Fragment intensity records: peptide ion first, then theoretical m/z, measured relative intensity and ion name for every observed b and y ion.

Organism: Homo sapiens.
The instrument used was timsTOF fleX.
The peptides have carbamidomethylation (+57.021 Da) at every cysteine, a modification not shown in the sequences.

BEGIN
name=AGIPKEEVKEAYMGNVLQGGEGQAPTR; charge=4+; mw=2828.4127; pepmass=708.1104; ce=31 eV
# MZ	norm. int.	ion
576.817	999	b(11)^2
872.422	825	y(9)
757.873	620	y(15)^2
809.401	598	b(15)^2
444.257	575	y(4)
596.340	568	b(6)
723.869	507	b(13)^2
915.477	507	b(17)^2
500.744	500	y(10)^2
758.379	477	y(7)
979.506	477	b(18)^2
858.935	454	b(16)^2
629.337	447	y(6)
373.219	379	y(3)
1101.049	356	b(21)^2
572.315	340	y(5)
815.401	295	y(8)
658.348	288	b(12)^2
1113.565	272	y(11)
1000.481	220	y(10)
824.451	83	b(8)
1677.801	68	y(16)
END

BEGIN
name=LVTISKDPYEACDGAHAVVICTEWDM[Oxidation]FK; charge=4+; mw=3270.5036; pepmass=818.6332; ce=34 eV
# MZ	norm. int.	ion
213.160	999	b(2)
1070.541	831	b(20)^2
914.930	823	b(17)^2
964.465	798	b(18)^2
1013.999	798	b(19)^2
1258.040	747	y(21)^2
1063.461	630	y(18)^2
566.726	613	y(8)^2
486.710	562	y(7)^2
623.268	529	y(9)^2
556.244	470	y(4)
890.413	462	y(15)^2
1132.444	420	y(8)
1150.556	361	b(21)^2
642.419	353	b(6)
742.323	336	y(5)
871.365	336	y(6)
972.413	311	y(7)
757.445	302	b(7)
314.207	294	b(3)
1514.702	227	y(12)
1027.942	201	y(17)^2
1245.528	84	y(9)
1146.604	76	b(10)
END

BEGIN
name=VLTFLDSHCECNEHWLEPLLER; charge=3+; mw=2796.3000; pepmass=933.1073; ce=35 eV
# MZ	norm. int.	ion
1169.023	999	y(18)^2
596.827	921	y(9)^2
461.276	843	b(4)
1242.557	739	y(19)^2
689.387	726	b(6)
1055.588	675	y(8)
798.385	545	y(12)^2
756.425	363	y(6)
574.360	350	b(5)
END

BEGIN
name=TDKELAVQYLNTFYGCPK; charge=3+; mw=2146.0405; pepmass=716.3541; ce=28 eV
# MZ	norm. int.	ion
688.856	999	b(12)^2
404.196	951	y(3)
581.311	951	b(10)^2
443.237	894	b(8)^2
631.797	885	y(10)^2
872.433	885	b(15)^2
762.391	828	b(13)^2
461.218	818	y(4)
624.281	809	y(5)
524.769	799	b(9)^2
771.349	761	y(6)
986.440	761	y(8)
474.219	742	b(4)
493.724	695	y(8)^2
1048.531	676	b(9)
1262.587	666	y(10)
550.266	657	y(9)^2
872.397	647	y(7)
885.468	590	b(8)
843.922	571	b(14)^2
386.178	476	y(6)^2
695.827	466	y(11)^2
587.304	457	b(5)
658.341	457	b(6)
638.333	409	b(11)^2
436.702	380	y(7)^2
1275.658	380	b(11)
745.361	333	y(12)^2
1099.524	323	y(9)
757.409	209	b(7)
END

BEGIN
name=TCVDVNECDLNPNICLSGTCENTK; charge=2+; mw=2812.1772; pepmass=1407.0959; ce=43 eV
# MZ	norm. int.	ion
1417.572	999	b(12)
362.203	852	y(3)
1493.672	753	y(13)
1169.493	639	y(10)
1206.477	573	b(10)
1320.520	360	b(11)
END

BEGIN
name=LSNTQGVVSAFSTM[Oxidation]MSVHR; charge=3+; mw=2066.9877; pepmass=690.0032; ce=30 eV
# MZ	norm. int.	ion
762.869	999	y(14)^2
556.255	692	y(9)^2
826.898	566	y(15)^2
734.358	559	y(13)^2
684.824	511	y(12)^2
977.959	496	y(18)^2
635.289	488	y(11)^2
629.319	401	y(5)
934.443	378	y(17)^2
964.434	362	y(8)
1111.502	354	y(9)
700.362	307	b(7)
877.402	291	y(7)
877.422	260	y(16)^2
1269.571	165	y(11)
776.354	87	y(6)
1368.640	79	y(12)
END

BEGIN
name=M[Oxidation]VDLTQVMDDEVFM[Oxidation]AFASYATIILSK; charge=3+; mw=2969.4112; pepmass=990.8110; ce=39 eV
# MZ	norm. int.	ion
789.915	999	y(14)^2
573.397	816	y(5)
347.229	706	y(3)
576.270	694	b(5)
674.445	682	y(6)
803.397	670	b(7)
934.437	597	b(8)
1284.720	597	y(12)
1392.602	548	b(12)
1066.614	524	y(10)
704.328	451	b(6)
908.545	414	y(8)
995.577	402	y(9)
1578.824	402	y(14)
745.482	365	y(7)
460.313	341	y(4)
1213.683	122	y(11)
END

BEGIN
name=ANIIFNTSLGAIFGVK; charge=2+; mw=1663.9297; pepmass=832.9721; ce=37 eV
# MZ	norm. int.	ion
691.414	999	y(7)
1106.620	911	y(11)
891.530	865	y(9)
804.498	759	y(8)
412.255	745	b(4)
774.414	569	b(7)
1253.689	564	y(12)
559.324	518	b(5)
974.531	500	b(9)
299.171	268	b(3)
861.446	268	b(8)
303.203	254	y(3)
563.355	254	y(5)
634.392	250	y(6)
992.578	236	y(10)
673.367	231	b(6)
1215.673	227	b(12)
1102.589	217	b(11)
1479.857	208	y(14)
1366.773	185	y(13)
1362.742	148	b(13)
450.271	97	y(4)
1031.552	42	b(10)
END

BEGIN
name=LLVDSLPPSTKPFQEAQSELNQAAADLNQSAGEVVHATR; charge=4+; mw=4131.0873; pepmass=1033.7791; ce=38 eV
# MZ	norm. int.	ion
1034.533	999	b(19)^2
441.271	782	b(4)
868.464	747	y(8)
1141.062	634	y(22)^2
528.303	565	b(5)
641.387	565	b(6)
835.492	547	b(8)
939.501	530	y(9)
513.770	521	y(10)^2
1212.126	513	b(22)^2
682.399	495	y(6)
976.483	469	y(19)^2
855.432	452	y(17)^2
1555.269	408	y(29)^2
583.331	382	y(5)
1026.533	304	y(10)
826.948	243	b(15)^2
1205.091	96	y(23)^2
END

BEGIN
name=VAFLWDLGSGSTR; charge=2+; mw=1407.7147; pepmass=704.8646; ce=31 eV
# MZ	norm. int.	ion
978.464	999	y(9)
564.274	873	y(6)
677.358	873	y(7)
617.345	683	b(5)
1091.548	631	y(10)
420.220	599	y(4)
318.181	589	b(3)
989.509	473	b(9)
507.252	463	y(5)
431.265	400	b(4)
732.372	358	b(6)
792.385	358	y(8)
845.456	273	b(7)
END

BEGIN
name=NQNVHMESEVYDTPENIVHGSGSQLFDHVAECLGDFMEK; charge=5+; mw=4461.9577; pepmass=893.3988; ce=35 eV
# MZ	norm. int.	ion
500.217	999	y(8)^2
723.801	781	b(12)^2
774.325	726	b(13)^2
999.427	563	y(8)
666.288	545	b(11)^2
535.222	527	b(9)^2
1069.437	509	b(9)
1182.523	500	y(21)^2
775.834	481	y(13)^2
1168.505	454	b(10)
726.313	436	y(6)
940.394	345	b(8)
724.320	281	b(6)
584.756	254	b(10)^2
456.220	245	b(4)
END

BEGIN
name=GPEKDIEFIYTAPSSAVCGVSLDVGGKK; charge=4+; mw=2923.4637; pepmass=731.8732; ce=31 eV
# MZ	norm. int.	ion
780.906	999	y(16)^2
609.829	593	y(12)^2
732.380	548	y(15)^2
866.949	428	y(18)^2
916.441	413	b(8)
1119.583	383	y(11)
816.425	346	y(17)^2
902.531	323	y(9)
1029.525	263	b(9)
1218.651	263	y(12)
332.229	188	y(3)
769.373	188	b(7)
731.367	113	b(13)^2
640.330	68	b(6)
END